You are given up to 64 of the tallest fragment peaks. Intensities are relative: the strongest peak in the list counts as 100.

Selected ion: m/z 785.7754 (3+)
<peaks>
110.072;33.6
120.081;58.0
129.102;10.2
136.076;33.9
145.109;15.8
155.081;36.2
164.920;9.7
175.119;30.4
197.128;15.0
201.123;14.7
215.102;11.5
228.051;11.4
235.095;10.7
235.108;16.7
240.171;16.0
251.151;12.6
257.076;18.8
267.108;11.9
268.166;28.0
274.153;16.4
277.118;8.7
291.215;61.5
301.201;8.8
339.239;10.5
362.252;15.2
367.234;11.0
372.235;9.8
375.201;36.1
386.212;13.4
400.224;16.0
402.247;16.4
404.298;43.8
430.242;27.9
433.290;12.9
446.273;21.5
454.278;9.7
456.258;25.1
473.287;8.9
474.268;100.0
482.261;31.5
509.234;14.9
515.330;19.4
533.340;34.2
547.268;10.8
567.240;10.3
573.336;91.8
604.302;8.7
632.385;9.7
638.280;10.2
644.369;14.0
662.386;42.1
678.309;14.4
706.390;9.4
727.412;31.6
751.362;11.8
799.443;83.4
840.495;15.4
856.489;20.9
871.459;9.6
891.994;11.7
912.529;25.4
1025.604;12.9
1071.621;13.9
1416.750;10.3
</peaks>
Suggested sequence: (itraq4)-ETVVPGIVDFELIHEELK(itraq4)
Probability: 0.99
Mods: an iTRAQ 4-plex tag on the N-terminus and an iTRAQ 4-plex tag on K18
Elemental formula: C103[13C]6H175N23[15N]2O32
Calculated monoisotopic mass: 2354.2977 Da
Precursor mass error: +2.8 ppm
Intensity explained: 71%
Bonds covered: 14 of 17
Protein match: Protein TBATA (Tbata, Q7TSD4)
Location: 41-58
Taxon: Mus musculus
Measured neutral mass: 2354.304 Da
Order not shown by the fragments: P5-G6, D9-E11
Assignments:
imm. H: 110.07
imm. F: 120.08
tag ion: 145.11
int PG: 155.08
int VP: 197.13
int TV: 201.12
int VD: 215.10
int IH: 251.15
int HE: 267.11
int PGI: 268.17
b1: 274.15
int FE: 277.12
y1: 291.22
int VPGI: 367.23
b2: 375.20
y5 2+: 400.22
y2: 404.30
a3: 446.27
b3-H2O: 456.26
b3: 474.27
int PGIVD: 482.26
int IHEE: 509.23
y3-H2O: 515.33
y3: 533.34
b4: 573.34
y4-H2O: 644.37
y4: 662.39
b6: 727.41
y5: 799.44
b7: 840.50
y14 2+: 891.99
y6: 912.53
y7: 1025.60
y10: 1416.75

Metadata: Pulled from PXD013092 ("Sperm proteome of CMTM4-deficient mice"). Source organism: Mus musculus. The sample: material: sperm; itraq mix: Cmtm4 knockout and wild type. Digestion enzyme: trypsin. The instrument used was Q Exactive.